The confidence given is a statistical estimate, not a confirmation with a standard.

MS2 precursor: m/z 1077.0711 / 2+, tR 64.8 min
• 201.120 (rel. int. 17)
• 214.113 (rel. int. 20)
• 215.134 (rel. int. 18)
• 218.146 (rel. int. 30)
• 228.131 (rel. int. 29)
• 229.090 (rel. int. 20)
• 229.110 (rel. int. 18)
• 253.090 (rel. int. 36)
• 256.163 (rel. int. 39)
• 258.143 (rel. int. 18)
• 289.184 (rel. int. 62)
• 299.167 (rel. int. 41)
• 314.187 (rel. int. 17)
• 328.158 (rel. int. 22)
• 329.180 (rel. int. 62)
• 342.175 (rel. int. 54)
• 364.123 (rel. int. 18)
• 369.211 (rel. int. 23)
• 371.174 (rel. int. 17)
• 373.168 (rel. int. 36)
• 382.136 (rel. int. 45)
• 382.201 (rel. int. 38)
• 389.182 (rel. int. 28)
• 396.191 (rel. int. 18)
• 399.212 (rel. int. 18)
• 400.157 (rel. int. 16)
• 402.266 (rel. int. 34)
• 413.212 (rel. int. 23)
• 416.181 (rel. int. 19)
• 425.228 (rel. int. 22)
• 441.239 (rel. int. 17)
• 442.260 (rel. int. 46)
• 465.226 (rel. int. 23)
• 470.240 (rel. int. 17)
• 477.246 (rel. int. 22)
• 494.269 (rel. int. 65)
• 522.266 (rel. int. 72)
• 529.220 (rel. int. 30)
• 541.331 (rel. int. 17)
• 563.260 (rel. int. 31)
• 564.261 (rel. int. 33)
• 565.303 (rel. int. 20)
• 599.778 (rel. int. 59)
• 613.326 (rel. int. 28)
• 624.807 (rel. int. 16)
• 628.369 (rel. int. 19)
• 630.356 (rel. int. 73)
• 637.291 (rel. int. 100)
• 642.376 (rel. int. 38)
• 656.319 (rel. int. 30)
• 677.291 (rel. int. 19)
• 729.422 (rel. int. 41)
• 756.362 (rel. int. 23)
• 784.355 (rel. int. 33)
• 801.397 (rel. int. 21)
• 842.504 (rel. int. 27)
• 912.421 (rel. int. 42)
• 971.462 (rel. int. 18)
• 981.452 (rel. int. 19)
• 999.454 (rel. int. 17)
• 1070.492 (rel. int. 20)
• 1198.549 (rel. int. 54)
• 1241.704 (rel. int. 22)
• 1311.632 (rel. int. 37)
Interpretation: GVVEHDFQSAGALLVNNLAAK - 99%
Modifications: none
Molecular formula: C95H153N27O30
Mass error: -0.0 ppm
Protein match: Head-tail connector protein (gp30, A9J7B4)
Organism: Pseudomonas phage
Precursor neutral mass: 2152.128 Da
Stretches of unproven order: G1-V3, E4-H5, A20-K21
Fragment ions:
* 201.120 = y2-NH3
* 218.146 = y2
* 228.131 = internal NL
* 256.163 = b3
* 289.184 = y3
* 342.175 = internal NNL
* 364.123 = internal EHD-H2O
* 382.136 = internal EHD
* 402.266 = y4
* 413.212 = internal NNLA
* 494.269 = a5
* 522.266 = b5
* 564.261 = b11(2+)
* 599.778 = b12(2+)
* 613.326 = y6-NH3
* 630.356 = y6
* 637.291 = b6
* 656.319 = b13(2+)
* 729.422 = y7
* 756.362 = a7
* 784.355 = b7
* 842.504 = y8
* 912.421 = b8
* 971.462 = a9
* 981.452 = b9-H2O
* 999.454 = b9
* 1070.492 = b10
* 1198.549 = b12
* 1241.704 = y13
* 1311.632 = b13

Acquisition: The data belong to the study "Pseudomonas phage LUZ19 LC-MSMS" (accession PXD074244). The sample originates from Pseudomonas phage LUZ19. The enzyme used for digestion was trypsin. Analysis was carried out on impact II.